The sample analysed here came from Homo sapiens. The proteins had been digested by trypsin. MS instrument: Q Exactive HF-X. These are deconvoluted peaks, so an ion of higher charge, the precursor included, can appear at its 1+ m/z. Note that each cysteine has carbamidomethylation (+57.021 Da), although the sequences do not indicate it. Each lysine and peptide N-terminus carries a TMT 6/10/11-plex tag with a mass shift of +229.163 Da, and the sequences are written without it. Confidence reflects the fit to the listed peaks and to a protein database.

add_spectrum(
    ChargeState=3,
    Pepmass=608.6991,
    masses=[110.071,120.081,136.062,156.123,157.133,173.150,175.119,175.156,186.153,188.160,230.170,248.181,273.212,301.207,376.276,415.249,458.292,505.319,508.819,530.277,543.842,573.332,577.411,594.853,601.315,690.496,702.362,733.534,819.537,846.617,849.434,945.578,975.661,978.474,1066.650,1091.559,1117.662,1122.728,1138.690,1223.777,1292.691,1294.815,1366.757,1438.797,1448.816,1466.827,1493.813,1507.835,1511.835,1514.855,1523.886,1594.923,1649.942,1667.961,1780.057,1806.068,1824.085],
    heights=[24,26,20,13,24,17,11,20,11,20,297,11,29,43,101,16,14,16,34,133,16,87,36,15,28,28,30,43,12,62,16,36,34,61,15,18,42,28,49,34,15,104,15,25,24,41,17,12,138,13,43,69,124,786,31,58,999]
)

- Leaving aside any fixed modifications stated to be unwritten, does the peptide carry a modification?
  No.

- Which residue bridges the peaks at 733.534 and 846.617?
  The step is 113.083; leucine or isoleucine (L/I) has residue mass 113.084 and matches it.

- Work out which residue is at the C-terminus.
  Residue: lysine (K).

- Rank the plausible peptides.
  ANDATFEIKK
Estimated confidence: 99%

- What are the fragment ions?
  120.08 imm(F); 230.17 whole tag; 273.21 a1+; 301.21 b1+; 376.28 y1+; 415.25 b2+; 530.28 b3+; 601.32 b4+; 702.36 b5+; 733.53 y2+; 846.62 y3+; 849.43 b6+; 975.66 y4+; 978.47 b7+; 1091.56 b8+; 1122.73 y5+; 1223.78 y6+; 1294.82 y7+; 1448.82 b9+; 1523.89 y9+; 1824.09 precursor+

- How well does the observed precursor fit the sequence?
  The calculated m/z is 608.6993, so the error is -0.4 ppm.

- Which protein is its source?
  Pyruvate dehydrogenase E1 component subunit alpha, somatic form, mitochondrial (PDHA1, P08559), residues 31 to 40.

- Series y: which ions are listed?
  y1, y2, y3, y4, y5, y6, y7 and y9.

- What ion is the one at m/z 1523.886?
  Identity of m/z 1523.886: y9+ - the last 9 residues (NDATFEIKK), charge 1+.